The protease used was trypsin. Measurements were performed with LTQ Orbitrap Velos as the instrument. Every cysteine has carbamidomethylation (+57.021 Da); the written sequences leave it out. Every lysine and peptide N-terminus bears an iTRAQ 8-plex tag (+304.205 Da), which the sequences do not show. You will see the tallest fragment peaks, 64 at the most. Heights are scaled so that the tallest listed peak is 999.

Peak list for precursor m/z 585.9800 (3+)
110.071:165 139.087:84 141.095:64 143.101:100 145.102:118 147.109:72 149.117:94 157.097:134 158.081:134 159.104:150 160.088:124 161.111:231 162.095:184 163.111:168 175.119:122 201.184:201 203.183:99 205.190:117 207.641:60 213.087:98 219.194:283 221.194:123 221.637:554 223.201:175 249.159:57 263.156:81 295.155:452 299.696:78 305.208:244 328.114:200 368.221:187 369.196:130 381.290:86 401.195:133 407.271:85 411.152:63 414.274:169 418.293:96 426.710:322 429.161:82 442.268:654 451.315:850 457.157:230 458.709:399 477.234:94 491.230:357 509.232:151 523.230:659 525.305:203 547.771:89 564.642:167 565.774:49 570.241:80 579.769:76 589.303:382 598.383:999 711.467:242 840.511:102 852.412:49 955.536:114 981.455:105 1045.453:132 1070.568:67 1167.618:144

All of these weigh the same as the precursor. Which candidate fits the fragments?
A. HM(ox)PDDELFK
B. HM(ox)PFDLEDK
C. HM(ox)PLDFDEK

(A)
Matching the b and y ions to the spectrum gives 17 for A, 7 for B and 7 for C.

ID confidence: confident, 99%
Matched peaks:
  110.071 H immonium
  213.087 int. PD
  221.637 b1^2
  295.155 b2^2
  299.696 y2^2
  328.114 int. PDD
  401.195 b4^2
  414.274 a1
  442.268 b1
  451.315 y1
  457.157 int. PDDE
  458.709 b5^2
  523.230 b6^2
  525.305 b2-CH4SO
  564.642 precursor-CH4SO^3
  570.241 int. PDDEL
  579.769 b7^2
  589.303 b2
  598.383 y2
  711.467 y3
  840.511 y4
  852.412 b5-CH4SO
  955.536 y5
  981.455 b6-CH4SO
  1045.453 b6
  1070.568 y6
  1167.618 y7